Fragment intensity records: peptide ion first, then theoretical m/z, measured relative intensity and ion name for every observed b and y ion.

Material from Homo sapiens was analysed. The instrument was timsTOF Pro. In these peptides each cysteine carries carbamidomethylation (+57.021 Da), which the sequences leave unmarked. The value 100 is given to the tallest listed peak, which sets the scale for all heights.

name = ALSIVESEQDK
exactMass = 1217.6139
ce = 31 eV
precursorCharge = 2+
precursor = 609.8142
262.140;50 y2
385.245;63 b4
606.273;48 y5
735.316;100 y6
834.384;25 y7
947.468;28 y8
1034.500;22 y9

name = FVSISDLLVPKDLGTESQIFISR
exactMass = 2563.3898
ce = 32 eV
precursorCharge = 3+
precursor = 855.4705
334.176;37 b3
375.235;56 y3
522.303;29 y4
534.292;83 b5
569.299;92 y10^2
635.388;14 y5
649.319;65 b6
795.928;51 y14^2
845.462;100 y15^2
850.478;31 y7
902.004;47 y16^2
1016.060;50 y18^2
1022.054;43 b19^2
1059.576;35 y19^2

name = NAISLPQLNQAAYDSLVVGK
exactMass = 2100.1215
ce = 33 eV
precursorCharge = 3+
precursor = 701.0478
386.203;57 b4
499.287;69 b5
596.340;20 b6
632.830;100 y12^2
689.372;94 y13^2
717.414;24 y7
753.402;47 y14^2
837.483;66 b8
858.470;57 y16^2
880.477;65 y8
994.047;39 y19^2
1264.653;43 y12

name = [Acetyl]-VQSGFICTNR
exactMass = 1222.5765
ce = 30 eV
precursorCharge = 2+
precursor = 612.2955
270.145;44 b2
561.267;100 b5
663.324;29 y5
674.351;41 b6
867.414;63 y7
935.429;60 b8
954.446;47 y8
1049.472;75 b9

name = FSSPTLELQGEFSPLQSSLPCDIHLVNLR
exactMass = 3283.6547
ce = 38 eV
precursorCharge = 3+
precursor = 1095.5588
402.246;68 y3
614.398;75 y5
618.830;65 y10^2
633.324;45 b6
762.367;33 b7
875.451;56 b8
1003.509;72 b9
1048.552;100 y18^2
1113.073;44 y19^2
1141.583;72 y20^2
1482.268;90 y26^2

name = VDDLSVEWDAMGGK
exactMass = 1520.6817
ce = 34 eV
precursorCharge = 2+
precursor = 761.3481
215.103;100 b2
261.156;66 y3
330.130;99 b3
392.196;63 y4
463.233;56 y5
530.246;81 b5
578.260;34 y6
758.357;43 b7
764.340;27 y7
893.382;47 y8
992.451;46 y9
1079.483;56 y10
1192.567;28 y11
1307.594;42 y12

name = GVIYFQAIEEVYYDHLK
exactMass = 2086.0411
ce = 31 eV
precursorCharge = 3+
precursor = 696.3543
270.181;100 b3
338.177;60 y5^2
397.256;63 y3
512.283;43 y4
580.313;51 b5
675.346;72 y5
690.346;40 y11^2
754.375;75 y12^2
827.909;76 y13^2
838.409;49 y6
909.441;56 y14^2
937.478;75 y7
965.983;75 y15^2
1195.563;7 y9
1308.647;36 y10

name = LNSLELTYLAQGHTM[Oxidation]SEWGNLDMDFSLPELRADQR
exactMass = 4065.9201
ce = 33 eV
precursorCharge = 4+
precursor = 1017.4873
444.238;34 y7^2
723.870;100 y12^2
844.919;36 b15^2
1263.573;89 y21^2
1311.104;85 b23^2

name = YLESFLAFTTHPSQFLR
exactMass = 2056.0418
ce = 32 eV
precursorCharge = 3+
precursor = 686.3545
277.155;77 b2
374.211;39 y6^2
406.197;42 b3
435.271;22 y3
442.741;23 y7^2
493.229;38 b4
493.264;35 y8^2
543.788;40 y9^2
617.322;43 y10^2
650.362;18 y5
652.841;54 y11^2
709.383;52 y12^2
747.415;80 y6
753.382;13 b6
782.917;99 y13^2
824.419;20 b7
826.433;74 y14^2
884.474;25 y7
890.954;100 y15^2
947.497;30 y16^2
985.521;40 y8
1086.569;32 y9
1233.637;33 y10
1304.675;10 y11

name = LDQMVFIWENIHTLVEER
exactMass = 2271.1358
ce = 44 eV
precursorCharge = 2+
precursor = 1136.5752
357.177;100 b3
734.354;59 b6
847.438;74 b7
883.463;80 y7
996.547;84 y8

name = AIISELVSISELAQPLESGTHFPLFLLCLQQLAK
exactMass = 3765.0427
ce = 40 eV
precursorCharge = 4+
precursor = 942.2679
514.287;100 b5
543.821;53 y9^2
587.351;36 y5
627.371;78 b6
700.435;27 y6
726.440;47 b7
813.472;35 b8
860.466;74 y7
973.550;23 y8
1013.588;38 b10
1156.627;6 y20^2

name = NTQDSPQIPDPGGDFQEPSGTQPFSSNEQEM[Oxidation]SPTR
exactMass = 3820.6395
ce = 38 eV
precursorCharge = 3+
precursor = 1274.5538
1126.990;52 y20^2
1200.524;79 y21^2
1258.037;100 y22^2
1286.548;54 y23^2

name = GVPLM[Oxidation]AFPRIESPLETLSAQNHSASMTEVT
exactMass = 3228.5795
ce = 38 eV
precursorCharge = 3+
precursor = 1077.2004
614.331;46 b11^2
909.931;55 y17^2
1001.973;100 y19^2
1077.567;63 b20^2
1227.655;92 b11
1275.563;98 y12